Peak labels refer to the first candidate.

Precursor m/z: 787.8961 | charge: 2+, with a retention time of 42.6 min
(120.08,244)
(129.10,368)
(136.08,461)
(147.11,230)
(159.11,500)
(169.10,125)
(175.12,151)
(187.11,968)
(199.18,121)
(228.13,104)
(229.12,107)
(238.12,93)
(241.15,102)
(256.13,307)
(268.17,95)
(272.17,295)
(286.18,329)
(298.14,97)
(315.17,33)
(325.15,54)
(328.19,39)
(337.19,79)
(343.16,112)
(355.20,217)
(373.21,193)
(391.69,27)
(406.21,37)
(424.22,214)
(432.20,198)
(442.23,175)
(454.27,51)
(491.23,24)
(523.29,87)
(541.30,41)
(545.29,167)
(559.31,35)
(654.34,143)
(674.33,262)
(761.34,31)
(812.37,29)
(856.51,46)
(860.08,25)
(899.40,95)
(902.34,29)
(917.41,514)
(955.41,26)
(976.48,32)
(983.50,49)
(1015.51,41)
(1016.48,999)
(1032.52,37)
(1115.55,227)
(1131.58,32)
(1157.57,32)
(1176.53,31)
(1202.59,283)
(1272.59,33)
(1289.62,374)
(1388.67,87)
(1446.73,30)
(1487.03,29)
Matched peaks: y8 (1016.48), b2 (187.11), y7 (917.41), a2 (159.11), y11 (1289.62), b3 (286.18), y2 (272.17), y10 (1202.59), y5 (674.33), y9 (1115.55), b4-H2O (355.20), y3 (432.20), b4 (373.21), b5-H2O (442.23), y4 (545.29), y1 (175.12), b2-H2O (169.10), int(VQD) (343.16), int(VQ) (228.13), y7-H2O (899.40), b3-H2O (268.17), y12 (1388.67), b6-H2O (541.30), b6 (559.31), y11-NH3 (1272.59)
Proposed sequence: SVVSSVVQDELC[Carbamidomethyl]PR
Estimated confidence: 99%
Modified residues: carbamidomethylation on C12; Theoretical neutral mass: 1573.7770 Da; Precursor mass error: +0.4 ppm; Matched intensity: 66%; Protein's organism: Capra hircus

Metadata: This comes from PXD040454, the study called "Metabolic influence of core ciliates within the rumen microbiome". Sampled organism(s): Capra hircus. Genome-centric metaproteomics of rumen fluid from lactating cattle and goats fed a control diet or a diet supplemented with corn oil and wheat starch, to describe the metabolic niches of rumen protozoa (ciliates) relative to bacteria and their link to methane emission. This dataset holds goat rumen fluid metaproteomes. Sample conditions: material: rumen fluid. Peptides were generated by digestion with trypsin. The data come from Q Exactive HF.